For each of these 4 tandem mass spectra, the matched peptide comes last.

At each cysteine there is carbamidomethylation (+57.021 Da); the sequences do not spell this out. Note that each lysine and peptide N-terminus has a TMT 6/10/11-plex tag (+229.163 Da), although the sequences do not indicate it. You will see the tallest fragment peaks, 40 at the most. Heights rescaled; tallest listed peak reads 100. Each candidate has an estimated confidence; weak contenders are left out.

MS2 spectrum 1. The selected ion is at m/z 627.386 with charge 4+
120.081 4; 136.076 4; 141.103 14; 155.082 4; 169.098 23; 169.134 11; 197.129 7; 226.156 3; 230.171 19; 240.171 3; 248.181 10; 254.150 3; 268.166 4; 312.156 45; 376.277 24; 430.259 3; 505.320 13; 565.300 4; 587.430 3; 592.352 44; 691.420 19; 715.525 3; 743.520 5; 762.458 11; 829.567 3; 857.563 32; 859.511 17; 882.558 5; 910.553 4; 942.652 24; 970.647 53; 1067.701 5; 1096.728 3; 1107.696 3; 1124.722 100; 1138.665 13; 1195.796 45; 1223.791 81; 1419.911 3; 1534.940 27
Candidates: {"KGVNLPGVPVDLPAVSEK": 0.99}
Peak identities: y1 376.277 | y2 505.320 | y3 592.352 | y4 691.420 | y5 762.458 | y6 859.511 | y6^2 430.259 | b1 587.430 | b3 743.520 | b4 857.563 | b5 970.647 | b6 1067.701 | b7 1124.722 | b8 1223.791 | b10 1419.911 | b11 1534.940 | b7-17 1107.696 | a3 715.525 | a4 829.567 | a5 942.652 | a7 1096.728 | a8 1195.796 | PA-28 internal 141.103 | PG internal 155.082 | PA internal 169.098 | VP-28 internal 169.134 | VP internal 197.129 | PGV internal 254.150 | LPG internal 268.166 | PVD internal 312.156 | PGVPVD internal 565.300 | tag ion 230.171

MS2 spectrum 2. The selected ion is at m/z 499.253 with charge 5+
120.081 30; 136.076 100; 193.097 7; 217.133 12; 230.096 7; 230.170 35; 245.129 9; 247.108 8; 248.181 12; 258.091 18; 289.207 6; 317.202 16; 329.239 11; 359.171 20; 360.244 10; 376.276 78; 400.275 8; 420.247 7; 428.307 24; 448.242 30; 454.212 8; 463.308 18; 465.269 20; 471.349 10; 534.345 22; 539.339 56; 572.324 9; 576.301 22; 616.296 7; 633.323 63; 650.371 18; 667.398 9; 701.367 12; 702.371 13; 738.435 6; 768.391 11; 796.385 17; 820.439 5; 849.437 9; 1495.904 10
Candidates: {"SMQGYPFNPCLTEAQYK": 0.99}
Peak identities: y1 376.276 | y2 539.339 | y3 667.398 | y4 738.435 | b1 317.202 | b2 448.242 | b3 576.301 | b4 633.323 | b5 796.385 | y3-17 650.371 | b4-17 616.296 | a1 289.207 | a2 420.247 | a5 768.391 | PF-28 internal 217.133 | PC-28 internal 230.096 | PF internal 245.129 | PC internal 258.091 | PFN internal 359.171 | immonium F 120.081 | immonium Y 136.076 | tag ion 230.170

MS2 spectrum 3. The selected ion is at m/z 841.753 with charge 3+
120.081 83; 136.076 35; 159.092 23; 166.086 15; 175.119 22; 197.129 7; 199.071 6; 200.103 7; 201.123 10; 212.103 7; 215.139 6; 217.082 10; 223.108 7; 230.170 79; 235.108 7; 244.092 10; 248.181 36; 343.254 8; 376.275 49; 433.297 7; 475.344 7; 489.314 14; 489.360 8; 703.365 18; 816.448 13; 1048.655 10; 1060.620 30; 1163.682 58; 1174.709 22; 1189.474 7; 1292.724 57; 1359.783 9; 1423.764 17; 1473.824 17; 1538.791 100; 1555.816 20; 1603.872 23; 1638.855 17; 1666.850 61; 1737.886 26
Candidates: {"YKNIADEMDQAFSELSGF": 0.98}
Peak identities: y1 166.086 | y2 223.108 | b4^2 489.314 | b5 1048.655 | b6 1163.682 | b7 1292.724 | b8 1423.764 | b9 1538.791 | b10 1666.850 | b11 1737.886 | a10 1638.855 | SE-18 internal 199.071 | QA internal 200.103 | LS internal 201.123 | SE internal 217.082 | FS internal 235.108 | DQ internal 244.092 | immonium F 120.081 | immonium Y 136.076 | tag ion 230.170

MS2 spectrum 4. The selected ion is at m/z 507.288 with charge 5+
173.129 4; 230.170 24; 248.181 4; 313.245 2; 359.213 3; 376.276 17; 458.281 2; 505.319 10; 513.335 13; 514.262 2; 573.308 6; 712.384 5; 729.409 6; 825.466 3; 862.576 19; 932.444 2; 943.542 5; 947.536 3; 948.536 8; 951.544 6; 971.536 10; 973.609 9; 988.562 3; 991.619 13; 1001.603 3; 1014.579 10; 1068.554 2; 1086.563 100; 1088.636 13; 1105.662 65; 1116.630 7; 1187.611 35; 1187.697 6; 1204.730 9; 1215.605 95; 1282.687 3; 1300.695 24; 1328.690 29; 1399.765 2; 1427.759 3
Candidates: {"EVDRLEDELVNEKEK": 0.99}
Peak identities: y1 376.276 | y2 505.319 | y3 862.576 | y4 991.619 | y5 1105.662 | y6 1204.730 | b1 359.213 | b2 458.281 | b3 573.308 | b4 729.409 | b6 971.536 | b7 1086.563 | b8 1215.605 | b9 1328.690 | b10 1427.759 | y4-18 973.609 | y5-17 1088.636 | y6-17 1187.697 | b4-17 712.384 | b5-17 825.466 | b7-18 1068.554 | a6 943.542 | a8 1187.611 | a9 1300.695 | a10 1399.765 | DRLE internal 514.262 | tag ion 230.170

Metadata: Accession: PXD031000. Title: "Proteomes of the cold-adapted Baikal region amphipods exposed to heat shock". Sample conditions: organism: Eulimnogammarus verrucosus; material: whole body; mixed conditions: heat shock (24.6 °C, 24 h), control 6 °C before and after exposition, pooled reference. Protein digestion was performed with trypsin. Instrument of acquisition: Q Exactive. Fragment peaks have been charge-reduced to 1+ wherever their charge could be determined.